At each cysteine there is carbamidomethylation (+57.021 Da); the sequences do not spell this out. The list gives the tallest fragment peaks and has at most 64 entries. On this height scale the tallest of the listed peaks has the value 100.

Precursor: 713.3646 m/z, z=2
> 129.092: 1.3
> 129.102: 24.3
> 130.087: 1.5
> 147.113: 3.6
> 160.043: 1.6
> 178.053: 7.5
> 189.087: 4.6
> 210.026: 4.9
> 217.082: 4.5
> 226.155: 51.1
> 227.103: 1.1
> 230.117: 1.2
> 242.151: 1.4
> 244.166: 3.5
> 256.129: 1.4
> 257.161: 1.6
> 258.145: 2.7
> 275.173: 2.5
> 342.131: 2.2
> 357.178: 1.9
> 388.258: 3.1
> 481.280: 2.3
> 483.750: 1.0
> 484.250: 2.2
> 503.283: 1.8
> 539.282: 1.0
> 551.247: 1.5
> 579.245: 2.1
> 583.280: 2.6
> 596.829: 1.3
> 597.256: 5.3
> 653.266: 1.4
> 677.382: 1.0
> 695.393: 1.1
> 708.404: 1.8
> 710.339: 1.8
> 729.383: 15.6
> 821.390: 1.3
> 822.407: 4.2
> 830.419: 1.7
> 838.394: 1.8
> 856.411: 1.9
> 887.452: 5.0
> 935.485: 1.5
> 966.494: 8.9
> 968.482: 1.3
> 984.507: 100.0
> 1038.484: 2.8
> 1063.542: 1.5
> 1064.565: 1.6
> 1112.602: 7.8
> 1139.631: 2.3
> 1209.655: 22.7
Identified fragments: 984.507: y9, 226.155: int(PK), 129.102: y1-H2O, 1209.655: y11, 729.383: y6, 966.494: y9-H2O, 1112.602: y10, 597.256: int(PGTPED), 887.452: y8, 189.087: a2, 217.082: b2, 147.113: y1, 388.258: y3, 1038.484: b10, 258.145: y2-NH3, 583.280: int(PEDLQ), 275.173: y2, 481.280: int(PKPGT), 342.131: int(PED), 357.178: int(DLQ), 503.283: y4, 257.161: y2-H2O, 130.087: y1-NH3, 242.151: int(LQ), 256.129: int(PGT), 227.103: int(EP), 483.750: y9-H2O²⁺, 539.282: b5
Leading candidate: SEPKPGTPEDLQK (prob. 0.99)
Modified residues: none; Calculated mass: 1424.7147 Da; Error: -0.1 ppm; Matched intensity: 84%; Backbone bonds with an ion: 9 of 12; Taxon: Mus musculus; Measured neutral mass: 1424.715 Da; Order taken from the database: S1-E2, G6-T7, P8-E9

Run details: Sample from Mus musculus. Conditions of this sample: strain: EGFP-SSC cell line; material: spermatogonial stem cell lysate; treatment: H3K9me2 peptide bait; time: 48 h differentiation co-culture; extract: biotin-streptavidin peptide pull-down, on-bead digest. The protease here was trypsin. Measurements were performed with Orbitrap Fusion Lumos as the instrument. Fragments with a clear isotope pattern were recalculated as singly charged ions.